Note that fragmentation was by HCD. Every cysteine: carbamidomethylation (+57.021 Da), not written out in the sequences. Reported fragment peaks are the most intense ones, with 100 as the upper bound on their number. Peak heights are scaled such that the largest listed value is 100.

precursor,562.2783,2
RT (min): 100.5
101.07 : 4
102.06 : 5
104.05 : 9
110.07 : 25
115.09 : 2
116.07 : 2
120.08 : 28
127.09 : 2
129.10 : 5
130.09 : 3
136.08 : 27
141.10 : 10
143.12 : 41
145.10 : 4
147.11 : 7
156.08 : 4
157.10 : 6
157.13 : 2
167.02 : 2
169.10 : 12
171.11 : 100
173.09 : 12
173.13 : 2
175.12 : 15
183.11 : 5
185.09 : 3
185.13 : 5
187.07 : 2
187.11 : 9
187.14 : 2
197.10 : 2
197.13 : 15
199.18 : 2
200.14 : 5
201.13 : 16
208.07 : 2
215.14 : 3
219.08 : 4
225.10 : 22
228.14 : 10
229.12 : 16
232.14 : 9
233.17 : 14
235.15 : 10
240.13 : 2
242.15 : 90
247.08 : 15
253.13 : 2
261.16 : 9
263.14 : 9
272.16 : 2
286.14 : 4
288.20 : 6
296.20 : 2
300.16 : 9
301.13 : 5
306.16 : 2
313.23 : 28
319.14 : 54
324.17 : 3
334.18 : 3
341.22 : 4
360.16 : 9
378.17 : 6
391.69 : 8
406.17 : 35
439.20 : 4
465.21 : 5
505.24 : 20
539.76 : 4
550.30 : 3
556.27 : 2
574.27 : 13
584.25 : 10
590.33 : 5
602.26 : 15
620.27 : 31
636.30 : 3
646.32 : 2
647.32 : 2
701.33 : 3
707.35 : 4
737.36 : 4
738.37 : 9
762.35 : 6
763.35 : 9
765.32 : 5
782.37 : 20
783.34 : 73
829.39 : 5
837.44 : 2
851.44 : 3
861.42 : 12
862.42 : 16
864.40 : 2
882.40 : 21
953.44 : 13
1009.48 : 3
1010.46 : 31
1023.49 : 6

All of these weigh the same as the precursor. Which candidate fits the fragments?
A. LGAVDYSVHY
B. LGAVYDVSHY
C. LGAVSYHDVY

The answer is LGAVYDVSHY, option B.

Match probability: 99%
Ion assignments: 171.11 (b2) | 242.15 (b3) | 783.34 (y6) | 319.14 (y2) | 143.12 (a2) | 406.17 (y3) | 1010.46 (y9) | 620.27 (y5) | 313.23 (a4) | 136.08 (immonium Y) | 110.07 (immonium H) | 225.10 (int SH) | 882.40 (y7) | 505.24 (y4) | 602.26 (y5-18) | 953.44 (y8) | 169.10 (int VS-18) | 235.15 (int VY-28) | 228.14 (int GAV) | 263.14 (int VY) | 187.11 (int VS) | 378.17 (int VYD) | 301.13 (y2-18) | 765.32 (y6-18) | 341.22 (b4) | 439.20 (int DVSH) | 324.17 (int VSH) | 864.40 (y7-18) | 306.16 (int VSH-18) | 197.10 (int SH-28)